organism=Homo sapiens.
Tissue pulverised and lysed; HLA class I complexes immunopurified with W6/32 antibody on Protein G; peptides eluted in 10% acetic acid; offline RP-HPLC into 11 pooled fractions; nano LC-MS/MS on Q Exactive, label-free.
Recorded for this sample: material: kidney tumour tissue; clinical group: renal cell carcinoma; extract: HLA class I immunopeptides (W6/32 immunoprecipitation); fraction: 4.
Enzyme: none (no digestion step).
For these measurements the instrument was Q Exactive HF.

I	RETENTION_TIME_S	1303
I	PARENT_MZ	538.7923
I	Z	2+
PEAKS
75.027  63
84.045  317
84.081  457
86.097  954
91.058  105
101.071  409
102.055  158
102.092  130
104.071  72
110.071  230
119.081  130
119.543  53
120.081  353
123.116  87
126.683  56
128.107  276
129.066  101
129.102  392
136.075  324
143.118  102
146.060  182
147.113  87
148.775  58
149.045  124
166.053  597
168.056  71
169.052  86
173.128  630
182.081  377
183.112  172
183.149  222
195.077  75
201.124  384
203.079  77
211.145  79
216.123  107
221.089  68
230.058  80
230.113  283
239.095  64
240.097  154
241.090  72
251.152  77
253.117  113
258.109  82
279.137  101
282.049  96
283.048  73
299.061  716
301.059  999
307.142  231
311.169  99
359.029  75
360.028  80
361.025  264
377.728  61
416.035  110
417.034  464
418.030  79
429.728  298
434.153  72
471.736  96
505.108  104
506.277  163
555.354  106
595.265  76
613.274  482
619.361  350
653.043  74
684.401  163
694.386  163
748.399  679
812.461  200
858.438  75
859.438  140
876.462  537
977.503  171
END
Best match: VTQELRALM[Oxidation] [99%]
Calculated mass: 1075.5696 Da
Error: +0.4 ppm
Observed mass: 1075.570 Da
Residues the ladder does not order: R6-A7
Fragment assignments:
immonium E-18 84.045
immonium L/I 86.097
immonium Q 101.071
immonium E 102.055
y1 166.053
a2 173.128
b2-18 183.112
b2 201.124
y2 279.137
b3-18 311.169
y7-18^2 429.728
y4 506.277
y5-64 555.354
y5 619.361
y6-64 684.401
y6 748.399
y7-64 812.461
y7-18 858.438
y7-17 859.438
y7 876.462
y8 977.503